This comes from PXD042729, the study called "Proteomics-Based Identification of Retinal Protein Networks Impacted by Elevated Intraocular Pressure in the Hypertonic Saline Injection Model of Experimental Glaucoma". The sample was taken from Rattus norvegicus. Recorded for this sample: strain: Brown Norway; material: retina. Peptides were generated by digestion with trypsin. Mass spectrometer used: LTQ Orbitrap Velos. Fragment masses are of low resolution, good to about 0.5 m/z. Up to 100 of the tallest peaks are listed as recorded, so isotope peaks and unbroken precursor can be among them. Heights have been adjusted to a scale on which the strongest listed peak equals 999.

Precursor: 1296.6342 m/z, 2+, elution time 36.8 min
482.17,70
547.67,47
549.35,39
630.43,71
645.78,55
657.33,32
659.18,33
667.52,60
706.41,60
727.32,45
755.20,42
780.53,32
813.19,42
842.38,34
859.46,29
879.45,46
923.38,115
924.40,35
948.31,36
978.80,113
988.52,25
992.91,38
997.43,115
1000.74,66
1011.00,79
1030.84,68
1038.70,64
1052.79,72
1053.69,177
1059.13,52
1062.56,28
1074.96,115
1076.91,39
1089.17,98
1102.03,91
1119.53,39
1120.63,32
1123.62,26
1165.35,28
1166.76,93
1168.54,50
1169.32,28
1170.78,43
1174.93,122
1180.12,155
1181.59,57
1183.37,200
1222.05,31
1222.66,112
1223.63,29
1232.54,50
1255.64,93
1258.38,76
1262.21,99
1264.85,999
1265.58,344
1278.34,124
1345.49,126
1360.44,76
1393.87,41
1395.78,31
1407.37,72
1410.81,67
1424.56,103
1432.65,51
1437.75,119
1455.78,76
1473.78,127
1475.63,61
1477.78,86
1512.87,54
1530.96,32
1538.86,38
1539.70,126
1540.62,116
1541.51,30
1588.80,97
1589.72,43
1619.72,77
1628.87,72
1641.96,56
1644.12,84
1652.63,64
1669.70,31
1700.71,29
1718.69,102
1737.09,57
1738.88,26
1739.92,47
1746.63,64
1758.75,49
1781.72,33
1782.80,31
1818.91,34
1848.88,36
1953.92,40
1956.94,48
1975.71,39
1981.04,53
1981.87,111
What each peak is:
1183.37 y10
1053.69 b9
1539.70 y13
923.38 b8-NH3
1074.96 y18-H2O²⁺
1424.56 y12
1166.76 b20²⁺
1102.03 b19²⁺
1652.63 y14
1168.54 b10
924.40 b8-NH3+i
1165.35 y10-H2O
Assignment: LNVVEQEKIDQLMIEM[Oxidation]DGTENK, tentative; or LNVVEQEKIDQLM[Oxidation]IEMDGTENK, tentative
The site of the modification is ambiguous.
Observed mass: 2591.254 Da